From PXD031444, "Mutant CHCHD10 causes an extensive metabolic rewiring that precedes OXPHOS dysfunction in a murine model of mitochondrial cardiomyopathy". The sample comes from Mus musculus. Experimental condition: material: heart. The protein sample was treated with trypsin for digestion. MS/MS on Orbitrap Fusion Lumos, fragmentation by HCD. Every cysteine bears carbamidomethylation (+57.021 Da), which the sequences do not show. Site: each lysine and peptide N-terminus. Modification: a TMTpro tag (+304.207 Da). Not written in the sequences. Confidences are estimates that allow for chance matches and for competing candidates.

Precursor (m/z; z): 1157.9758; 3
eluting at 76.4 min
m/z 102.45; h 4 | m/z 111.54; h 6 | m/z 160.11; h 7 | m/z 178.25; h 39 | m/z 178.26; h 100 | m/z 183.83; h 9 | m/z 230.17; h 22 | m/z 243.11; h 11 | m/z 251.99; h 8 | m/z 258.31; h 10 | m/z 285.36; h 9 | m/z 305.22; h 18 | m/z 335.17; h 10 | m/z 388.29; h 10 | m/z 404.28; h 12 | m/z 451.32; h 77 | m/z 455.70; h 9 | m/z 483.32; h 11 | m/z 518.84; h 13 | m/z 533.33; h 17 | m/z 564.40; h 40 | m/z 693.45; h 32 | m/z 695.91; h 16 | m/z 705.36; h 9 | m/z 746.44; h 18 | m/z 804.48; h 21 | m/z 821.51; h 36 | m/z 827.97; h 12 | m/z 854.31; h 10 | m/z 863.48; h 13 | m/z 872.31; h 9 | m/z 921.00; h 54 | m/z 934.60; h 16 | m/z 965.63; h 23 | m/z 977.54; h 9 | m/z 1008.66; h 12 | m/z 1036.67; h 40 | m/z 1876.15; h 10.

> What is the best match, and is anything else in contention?
1. VEKAPQETYADIGGLDNQIQEIK | 99%

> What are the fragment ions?
int(NQ) 243.11
tag ion 305.22
b1 404.28
y1 451.32
b3(2+) 483.32
b4(2+) 518.84
b2 533.33
y2 564.40
y3 693.45
b7(2+) 695.91
b8(2+) 746.44
y4-NH3 804.48
y4 821.51
b9(2+) 827.97
b10(2+) 863.48
b11(2+) 921.00
y5 934.60
b3 965.63
b12(2+) 977.54
b4 1036.67

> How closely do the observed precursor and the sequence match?
Error -0.7 ppm vs. calculated m/z 1157.9766.

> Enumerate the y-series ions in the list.
y1, y2, y3, y4 and y5.